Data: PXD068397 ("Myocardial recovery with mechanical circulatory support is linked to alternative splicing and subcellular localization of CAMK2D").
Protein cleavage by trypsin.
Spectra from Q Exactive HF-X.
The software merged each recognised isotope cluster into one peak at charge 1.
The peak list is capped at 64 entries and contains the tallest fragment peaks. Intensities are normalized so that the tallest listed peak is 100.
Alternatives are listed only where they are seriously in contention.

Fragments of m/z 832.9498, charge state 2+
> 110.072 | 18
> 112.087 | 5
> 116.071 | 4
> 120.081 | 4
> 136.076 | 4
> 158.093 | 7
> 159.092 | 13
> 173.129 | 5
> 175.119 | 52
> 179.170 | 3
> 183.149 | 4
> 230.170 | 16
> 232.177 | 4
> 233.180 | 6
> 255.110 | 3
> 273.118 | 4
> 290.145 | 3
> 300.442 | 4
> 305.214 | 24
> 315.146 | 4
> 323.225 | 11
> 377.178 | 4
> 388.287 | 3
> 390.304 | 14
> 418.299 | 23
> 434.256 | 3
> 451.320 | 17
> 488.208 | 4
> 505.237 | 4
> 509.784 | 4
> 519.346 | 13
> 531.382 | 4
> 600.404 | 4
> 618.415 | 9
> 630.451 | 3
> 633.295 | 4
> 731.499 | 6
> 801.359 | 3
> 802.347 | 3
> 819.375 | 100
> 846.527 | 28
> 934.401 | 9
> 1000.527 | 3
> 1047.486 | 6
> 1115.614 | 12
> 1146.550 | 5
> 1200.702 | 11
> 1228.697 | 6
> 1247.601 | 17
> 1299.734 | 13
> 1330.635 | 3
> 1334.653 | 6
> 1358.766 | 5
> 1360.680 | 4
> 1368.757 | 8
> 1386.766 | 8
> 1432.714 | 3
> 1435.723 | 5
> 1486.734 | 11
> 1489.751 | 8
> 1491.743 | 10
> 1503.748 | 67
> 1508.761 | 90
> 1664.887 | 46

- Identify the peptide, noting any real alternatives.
  [TMTpro]-LTVLDWQQSDR (99%)

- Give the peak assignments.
  175.119 (y1), 290.145 (y2), 377.178 (y3), 505.237 (y4), 633.295 (y5), 819.375 (y6), 934.401 (y7), 1047.486 (y8), 1146.550 (y9), 1247.601 (y10), 418.299 (b1), 519.346 (b2), 618.415 (b3), 731.499 (b4), 846.527 (b5), 158.093 (y1-17), 273.118 (y2-17), 488.208 (y4-17), 801.359 (y6-18), 802.347 (y6-17), 600.404 (b3-18), 390.304 (a1), 1664.887 (precursor), 315.146 (int WQ), 112.087 (immonium R-17), 159.092 (immonium W), 305.214 (whole tag)